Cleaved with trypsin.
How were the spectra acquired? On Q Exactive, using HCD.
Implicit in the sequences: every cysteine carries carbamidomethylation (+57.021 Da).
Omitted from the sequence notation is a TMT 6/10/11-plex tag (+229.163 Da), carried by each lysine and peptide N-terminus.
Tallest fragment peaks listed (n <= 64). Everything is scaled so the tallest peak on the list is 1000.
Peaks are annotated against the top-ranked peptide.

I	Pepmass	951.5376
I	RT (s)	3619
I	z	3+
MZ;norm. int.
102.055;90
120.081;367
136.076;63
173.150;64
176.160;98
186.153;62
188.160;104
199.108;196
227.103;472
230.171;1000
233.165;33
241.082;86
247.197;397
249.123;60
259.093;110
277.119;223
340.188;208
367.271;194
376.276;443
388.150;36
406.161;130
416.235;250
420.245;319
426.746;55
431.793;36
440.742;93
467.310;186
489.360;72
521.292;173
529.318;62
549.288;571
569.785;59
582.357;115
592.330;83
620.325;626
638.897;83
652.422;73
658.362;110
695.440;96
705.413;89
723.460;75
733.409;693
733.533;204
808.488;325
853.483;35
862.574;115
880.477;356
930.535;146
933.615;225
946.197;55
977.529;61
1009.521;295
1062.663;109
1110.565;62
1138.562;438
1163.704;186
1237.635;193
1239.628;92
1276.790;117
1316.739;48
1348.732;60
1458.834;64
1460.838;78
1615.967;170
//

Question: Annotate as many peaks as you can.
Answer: 376.276 (y_1), 733.533 (y_2), 367.271 (y_2++), 862.574 (y_3), 431.793 (y_3++), 933.615 (y_4), 467.310 (y_4++), 1062.663 (y_5), 1163.704 (y_6), 582.357 (y_6++), 1276.790 (y_7), 638.897 (y_7++), 695.440 (y_8++), 1615.967 (y_10), 808.488 (y_10++), 420.245 (b_1), 549.288 (b_2), 620.325 (b_3), 733.409 (b_4), 880.477 (b_5), 1009.521 (b_6), 1138.562 (b_7), 1237.635 (b_8), 521.292 (a_2), 592.330 (a_3), 705.413 (a_4), 1110.565 (a_7), 199.108 (PE-CO internal), 227.103 (PE internal), 241.082 (EE-H2O internal), 249.123 (FE-CO internal), 259.093 (EE internal), 277.119 (FE internal), 340.188 (PEL internal), 388.150 (FEE-H2O internal), 406.161 (FEE internal), 102.055 (immonium E), 120.081 (immonium F), 230.171 (tag ion)

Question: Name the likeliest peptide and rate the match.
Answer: W(+3.99)EALFEEVPELLTEAEKK 0.90

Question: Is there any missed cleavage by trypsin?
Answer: Missed after K17; count 1.

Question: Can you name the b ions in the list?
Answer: b1, b2, b3, b4, b5, b6, b7 and b8.

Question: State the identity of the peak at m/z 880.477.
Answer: That's b_5 at m/z 880.477, in other words the first 5 residues (WEALF), charge 1+.